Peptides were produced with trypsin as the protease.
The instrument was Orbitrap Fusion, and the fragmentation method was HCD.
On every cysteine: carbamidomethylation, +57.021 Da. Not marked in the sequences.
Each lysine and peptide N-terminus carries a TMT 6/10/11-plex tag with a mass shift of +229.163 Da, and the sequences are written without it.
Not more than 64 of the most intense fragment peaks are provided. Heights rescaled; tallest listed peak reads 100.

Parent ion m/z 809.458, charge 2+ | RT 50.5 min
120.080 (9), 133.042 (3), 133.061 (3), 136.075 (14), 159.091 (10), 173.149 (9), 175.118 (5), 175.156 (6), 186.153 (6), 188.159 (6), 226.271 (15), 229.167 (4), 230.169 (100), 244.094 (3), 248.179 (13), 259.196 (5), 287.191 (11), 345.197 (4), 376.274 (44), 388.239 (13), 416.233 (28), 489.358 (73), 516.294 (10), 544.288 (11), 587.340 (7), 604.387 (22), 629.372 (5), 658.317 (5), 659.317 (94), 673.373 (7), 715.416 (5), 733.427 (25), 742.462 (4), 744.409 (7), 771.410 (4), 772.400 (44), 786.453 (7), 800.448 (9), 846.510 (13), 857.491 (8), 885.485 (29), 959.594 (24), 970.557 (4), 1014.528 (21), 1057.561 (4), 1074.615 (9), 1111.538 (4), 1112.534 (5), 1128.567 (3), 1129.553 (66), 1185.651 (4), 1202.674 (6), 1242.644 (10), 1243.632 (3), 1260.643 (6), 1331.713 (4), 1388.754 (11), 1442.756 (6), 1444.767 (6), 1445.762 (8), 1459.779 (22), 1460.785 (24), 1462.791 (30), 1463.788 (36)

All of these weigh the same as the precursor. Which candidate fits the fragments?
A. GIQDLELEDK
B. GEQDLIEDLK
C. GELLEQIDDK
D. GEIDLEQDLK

The answer is GEQDLIEDLK, option B.

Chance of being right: 99%
Fragment matches: whole tag at 230.169, QD internal at 244.094, a_1 at 259.196, b_1 at 287.191, y_1 at 376.274, a_2 at 388.239, b_2 at 416.233, y_2 at 489.358, a_3 at 516.294, b_3 at 544.288, y_3 at 604.387, b_4 at 659.317, y_4-H2O at 715.416, y_4 at 733.427, a_5 at 744.409, b_5 at 772.400, precursor-H2O^2+ at 800.448, y_5 at 846.510, a_6 at 857.491, b_6 at 885.485, y_6 at 959.594, b_7 at 1014.528, y_7 at 1074.615, b_8-H2O at 1111.538, b_8-NH3 at 1112.534, b_8 at 1129.553, y_8-NH3 at 1185.651, y_8 at 1202.674, b_9 at 1242.644, y_9 at 1331.713